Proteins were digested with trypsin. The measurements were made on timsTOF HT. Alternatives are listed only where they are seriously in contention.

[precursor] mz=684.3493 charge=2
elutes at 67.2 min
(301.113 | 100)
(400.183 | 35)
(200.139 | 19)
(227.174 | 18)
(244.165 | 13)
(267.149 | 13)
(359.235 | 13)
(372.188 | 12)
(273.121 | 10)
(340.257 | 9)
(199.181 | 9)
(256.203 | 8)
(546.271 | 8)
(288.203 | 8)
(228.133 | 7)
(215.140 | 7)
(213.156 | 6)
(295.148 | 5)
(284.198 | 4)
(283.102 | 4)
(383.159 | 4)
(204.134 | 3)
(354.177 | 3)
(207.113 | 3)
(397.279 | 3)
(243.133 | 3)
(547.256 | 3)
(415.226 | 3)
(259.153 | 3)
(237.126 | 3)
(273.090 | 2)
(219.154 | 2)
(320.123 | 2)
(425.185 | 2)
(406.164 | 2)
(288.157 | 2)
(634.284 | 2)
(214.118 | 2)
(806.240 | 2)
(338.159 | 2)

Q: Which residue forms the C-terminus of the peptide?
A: R, arginine.

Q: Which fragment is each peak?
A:
* 288.203 = y2 +LR
* 359.235 = y3 +A
* 301.113 = b3 +GDQ
* 400.183 = b4 +V
* 547.256 = b5 +F
* 634.284 = b6 +S
* 283.102 = b3-18
* 383.159 = b4-17
* 273.121 = a3
* 372.188 = a4
* 200.139 = internal-QV-28
* 228.133 = internal-QV

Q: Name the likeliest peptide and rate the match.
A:
* GDQVFSFDLALR	high